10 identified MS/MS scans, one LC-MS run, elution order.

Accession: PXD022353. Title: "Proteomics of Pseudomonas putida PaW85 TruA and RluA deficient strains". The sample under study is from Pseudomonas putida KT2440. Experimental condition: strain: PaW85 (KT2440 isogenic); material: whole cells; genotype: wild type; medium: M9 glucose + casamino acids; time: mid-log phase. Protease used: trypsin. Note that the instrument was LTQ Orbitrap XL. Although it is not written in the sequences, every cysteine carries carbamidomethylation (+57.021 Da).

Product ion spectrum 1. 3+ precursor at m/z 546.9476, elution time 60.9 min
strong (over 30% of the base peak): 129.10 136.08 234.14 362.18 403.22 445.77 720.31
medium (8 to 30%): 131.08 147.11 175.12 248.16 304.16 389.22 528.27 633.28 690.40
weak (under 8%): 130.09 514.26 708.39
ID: YKRPYPISAEEER via the M+1 peak - confident, 99%
Monoisotopic mass: 1636.8209 Da
Intensity explained: 40%
From protein: Type IV piliation protein (ycgB, Q88QU1)
Precursor neutral mass: 1637.821 Da (M+1 peak)
Stretches of unproven order: Y1-Y5, A9-E11
Peaks accounted for: 136.08 -> immonium Y, 175.12 -> y1, 304.16 -> y2, 403.22 -> b6^2, 633.28 -> y5, 708.39 -> b5, 720.31 -> y6

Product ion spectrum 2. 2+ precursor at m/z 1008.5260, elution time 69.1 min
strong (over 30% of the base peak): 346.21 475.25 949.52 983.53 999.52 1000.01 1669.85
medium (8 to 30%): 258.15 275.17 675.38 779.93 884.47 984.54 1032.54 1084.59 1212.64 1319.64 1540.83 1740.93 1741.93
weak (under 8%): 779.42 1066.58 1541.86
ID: RLAQSQEAVTQQSIEAQK via the M+1 peak - fairly confident, 90%
Monoisotopic mass: 2014.0443 Da
Intensity explained: 69%
From protein: Mechanosensitive channel protein, intermediate (Smaller, MscS-like) conductance, K+ efflux (kefA, Q88CW3)
Precursor neutral mass: 2015.037 Da (M+1 peak)
Stretches of unproven order: R1-A8, S13-I14, Q17-K18
Peaks accounted for: 258.15 -> y2-NH3, 275.17 -> y2, 346.21 -> y3, 475.25 -> y4, 675.38 -> y6, 884.47 -> b8, 983.53 -> b9, 999.52 -> precursor-NH3^2, 1032.54 -> y9, 1066.58 -> b10-H2O, 1084.59 -> b10, 1212.64 -> b11, 1540.83 -> b14, 1669.85 -> b15, 1740.93 -> b16, 1741.93 -> b16 13C

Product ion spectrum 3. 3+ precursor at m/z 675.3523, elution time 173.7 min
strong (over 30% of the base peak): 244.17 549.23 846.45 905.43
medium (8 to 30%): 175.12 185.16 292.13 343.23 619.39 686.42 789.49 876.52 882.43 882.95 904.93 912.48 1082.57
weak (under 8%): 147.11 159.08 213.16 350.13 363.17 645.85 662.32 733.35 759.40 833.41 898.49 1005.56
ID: DAYQAIAPSTESGLYLVPK via the M+1 peak - confident, 99%
Monoisotopic mass: 2022.0310 Da
Intensity explained: 61%
From protein: Aspartyl/glutamyl-tRNA(Asn/Gln) amidotransferase subunit C (gatC, Q88PB8)
Precursor neutral mass: 2023.035 Da (M+1 peak)
Stretches of unproven order: D1-Y3, Q4-A5, P8-T10, G13-L14, Y15-L16
Peaks accounted for: 147.11 -> y1, 159.08 -> a2, 185.16 -> internal LV-CO, 213.16 -> internal LV, 244.17 -> y2, 292.13 -> internal YQ, 343.23 -> y3, 350.13 -> b3, 363.17 -> internal AYQ, 549.23 -> b5, 619.39 -> y5, 645.85 -> y12^2, 662.32 -> b6, 733.35 -> b7, 789.49 -> y7, 876.52 -> y8, 1005.56 -> y9

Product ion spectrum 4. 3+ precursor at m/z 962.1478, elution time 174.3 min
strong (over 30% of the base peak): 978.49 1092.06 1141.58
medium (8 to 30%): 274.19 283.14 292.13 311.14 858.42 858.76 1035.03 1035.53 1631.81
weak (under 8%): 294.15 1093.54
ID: FYYQVNIPMKDAAILANCPDREVR via the M+1 peak - fairly confident, 90%
Monoisotopic mass: 2882.4208 Da
Intensity explained: 86%
From protein: Pyrroloquinoline-quinone synthase (pqqC, Q88QV6)
Precursor neutral mass: 2883.422 Da (M+1 peak)
Stretches of unproven order: F1-Y2, Y3-Q4, P8-E22, V23-R24
Peaks accounted for: 274.19 -> y2, 283.14 -> a2, 292.13 -> internal YQ, 311.14 -> b2, 978.49 -> y17^2, 1035.03 -> y18^2, 1035.53 -> y18^2 13C, 1092.06 -> y19^2, 1141.58 -> y20^2

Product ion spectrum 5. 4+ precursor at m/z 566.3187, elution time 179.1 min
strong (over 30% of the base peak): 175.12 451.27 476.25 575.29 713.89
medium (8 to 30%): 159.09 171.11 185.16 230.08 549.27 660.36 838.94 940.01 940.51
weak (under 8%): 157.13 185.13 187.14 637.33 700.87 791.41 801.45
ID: VALVTTHLPLRDVADAITAER via the M+1 peak - fairly confident, 90%
Monoisotopic mass: 2260.2539 Da
Intensity explained: 59%
From protein: 4-hydroxythreonine-4-phosphate dehydrogenase (pdxA, Q88QT5)
Precursor neutral mass: 2261.246 Da (M+1 peak)
Stretches of unproven order: V1-A2, L3-V4, H7-L8, P9-D15, A16-I17, T18-E20
Peaks accounted for: 157.13 -> internal AL-CO, 171.11 -> b2, 175.12 -> y1, 185.13 -> internal AL, 476.25 -> y4, 660.36 -> y6, 713.89 -> y13^2, 801.45 -> b15^2, 838.94 -> y15^2, 940.01 -> y17^2, 940.51 -> y17^2 13C

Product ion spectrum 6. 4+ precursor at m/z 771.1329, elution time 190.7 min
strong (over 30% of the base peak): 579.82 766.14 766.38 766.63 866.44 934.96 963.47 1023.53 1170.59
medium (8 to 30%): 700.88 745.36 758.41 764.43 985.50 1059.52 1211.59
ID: RFSPEQFAFTHTDDLEPFRGVLGQER via the M+2 peak - fairly confident, 90%
Monoisotopic mass: 3078.4948 Da
Intensity explained: 79%
From protein: endopeptidase La (PP_0680, Q88Q18)
Precursor neutral mass: 3080.502 Da (M+2 peak)
Stretches of unproven order: R1-Q6, F7-A8, T12-D14, L15-E16, P17-R19, G20-R26
Peaks accounted for: 579.82 -> y10^2, 700.88 -> y12^2, 745.36 -> b6, 758.41 -> y7, 766.14 -> precursor-H2O^4, 766.38 -> precursor-NH3^4, 766.63 -> precursor-NH3^4 13C, 866.44 -> y15^2, 934.96 -> y16^2, 963.47 -> b8, 985.50 -> y17^2, 1211.59 -> b10

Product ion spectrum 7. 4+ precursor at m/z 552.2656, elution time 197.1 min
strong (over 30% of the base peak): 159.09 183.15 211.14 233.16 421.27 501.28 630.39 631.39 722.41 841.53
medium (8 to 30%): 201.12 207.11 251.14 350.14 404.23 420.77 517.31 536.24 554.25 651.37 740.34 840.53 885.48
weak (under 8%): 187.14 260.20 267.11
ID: EHTSVWYADGATYADYLLK via the M+3 peak - fairly confident, 90%
Monoisotopic mass: 2202.0269 Da
Intensity explained: 24%
From protein: Small ribosomal subunit protein uS3 (rpsC, Q88QM9)
Precursor neutral mass: 2205.033 Da (M+3 peak)
Stretches of unproven order: E1-H2, T3-V5, Y7-T12, D15-Y16, L18-K19
Peaks accounted for: 159.09 -> immonium W, 187.14 -> y3^2, 260.20 -> y2, 267.11 -> b2, 350.14 -> internal YAD, 536.24 -> b5-H2O, 554.25 -> b5, 651.37 -> y5, 722.41 -> y6, 740.34 -> b6, 885.48 -> y7

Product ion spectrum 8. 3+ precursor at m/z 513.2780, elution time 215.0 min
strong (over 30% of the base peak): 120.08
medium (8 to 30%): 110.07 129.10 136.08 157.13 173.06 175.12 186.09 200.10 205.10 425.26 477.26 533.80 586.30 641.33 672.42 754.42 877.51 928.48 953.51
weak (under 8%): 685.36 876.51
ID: N[Deamidated]GGQLLAQLTDHLR via the M+1 peak - fairly confident, 90%
Monoisotopic mass: 1535.8056 Da
Intensity explained: 38%
From protein: Chromosome initiation inhibitor (iciA, Q88PD3)
Precursor neutral mass: 1536.812 Da (M+1 peak)
Stretches of unproven order: N1-G2, G3-L5, A7-Q8, T10-D11, H12-L13
Peaks accounted for: 110.07 -> immonium H, 173.06 -> b2, 175.12 -> y1, 425.26 -> y3, 477.26 -> y8^2, 533.80 -> y9^2, 641.33 -> y5, 754.42 -> y6, 953.51 -> y8

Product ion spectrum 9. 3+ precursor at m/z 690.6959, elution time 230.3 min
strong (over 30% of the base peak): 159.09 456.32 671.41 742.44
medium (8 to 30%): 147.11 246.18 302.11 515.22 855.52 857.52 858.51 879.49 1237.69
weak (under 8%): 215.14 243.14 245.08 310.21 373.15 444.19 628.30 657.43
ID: AAWDAIDELNNLASQPLVK via the M+2 peak - confident, 98%
Monoisotopic mass: 2067.0637 Da
Intensity explained: 86%
From protein: Molybdate transport regulator (modR, Q88QX4)
Precursor neutral mass: 2069.066 Da (M+2 peak)
Stretches of unproven order: A1-D4, D7-N11, S14-Q15, P16-L17
Peaks accounted for: 147.11 -> y1, 159.09 -> immonium W, 215.14 -> internal EL-CO, 243.14 -> internal EL, 245.08 -> internal DE, 246.18 -> y2, 302.11 -> internal WD, 310.21 -> internal PLV, 373.15 -> internal AWD, 444.19 -> b4, 456.32 -> y4, 515.22 -> b5, 628.30 -> b6, 671.41 -> y6, 742.44 -> y7, 855.52 -> y8

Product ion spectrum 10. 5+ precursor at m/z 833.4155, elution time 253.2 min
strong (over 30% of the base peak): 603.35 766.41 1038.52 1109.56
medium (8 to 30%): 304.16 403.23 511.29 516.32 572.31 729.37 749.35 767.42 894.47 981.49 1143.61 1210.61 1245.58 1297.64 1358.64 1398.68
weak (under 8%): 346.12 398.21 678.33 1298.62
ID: NISTIAELADQTAEQAQHSALLSEELTSTAGSQYSLVER via the M+1 peak - fairly confident, 85%
Monoisotopic mass: 4161.0350 Da
Intensity explained: 78%
From protein: Aerotaxis receptor (PP_2111, Q88L25)
Precursor neutral mass: 4162.041 Da (M+1 peak)
Stretches of unproven order: N1-E7, L8-L26, E38-R39
Peaks accounted for: 304.16 -> y2, 346.12 -> internal SEE, 398.21 -> b4-H2O, 403.23 -> y3, 511.29 -> b5-H2O, 516.32 -> y4, 603.35 -> y5, 729.37 -> b7, 766.41 -> y6, 894.47 -> y7, 981.49 -> y8, 1038.52 -> y9, 1109.56 -> y10, 1210.61 -> y11, 1297.64 -> y12, 1398.68 -> y13